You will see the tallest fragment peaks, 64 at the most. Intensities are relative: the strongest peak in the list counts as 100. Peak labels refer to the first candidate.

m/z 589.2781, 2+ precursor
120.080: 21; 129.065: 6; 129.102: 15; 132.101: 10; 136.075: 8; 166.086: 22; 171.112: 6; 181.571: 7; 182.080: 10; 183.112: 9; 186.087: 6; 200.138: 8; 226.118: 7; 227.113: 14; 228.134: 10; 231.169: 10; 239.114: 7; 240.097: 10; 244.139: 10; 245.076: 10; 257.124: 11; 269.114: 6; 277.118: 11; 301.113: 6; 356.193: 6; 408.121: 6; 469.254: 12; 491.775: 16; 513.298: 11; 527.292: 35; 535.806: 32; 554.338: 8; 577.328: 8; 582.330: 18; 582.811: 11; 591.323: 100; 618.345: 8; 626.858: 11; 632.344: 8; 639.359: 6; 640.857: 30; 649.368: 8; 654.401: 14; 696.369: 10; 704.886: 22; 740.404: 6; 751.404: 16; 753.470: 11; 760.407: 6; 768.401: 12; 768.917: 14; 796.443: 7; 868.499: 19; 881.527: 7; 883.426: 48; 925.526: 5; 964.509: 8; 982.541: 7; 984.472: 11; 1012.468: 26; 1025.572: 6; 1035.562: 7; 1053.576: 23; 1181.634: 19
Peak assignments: y1 at 166.09; b2 at 244.14; b4 at 469.25; b5 at 582.33; b6 at 639.36; b7 at 768.40; b8 at 883.43; b9 at 1012.47; y2-H2O at 277.12; b2-NH3 at 227.11; a5 at 554.34; a7 at 740.40; a9 at 984.47; F immonium at 120.08
Leading candidate: SRPQLGEDEF (near certain)
PTMs: none
Theoretical neutral mass: 1176.5411 Da
Matched intensity: 26%
Protein: Heterogeneous nuclear ribonucleoprotein U-like protein 2 (HNRNPUL2, Q1KMD3)
Residues: 323-332
Organism: Homo sapiens
Order not fixed by the main ion series: S1-R2, P3-Q4

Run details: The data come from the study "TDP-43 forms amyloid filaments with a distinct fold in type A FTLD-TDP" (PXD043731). The material is from Homo sapiens. The proteins had been digested by chymotrypsin. Fragmentation was carried out by HCD, with Orbitrap Eclipse as the instrument.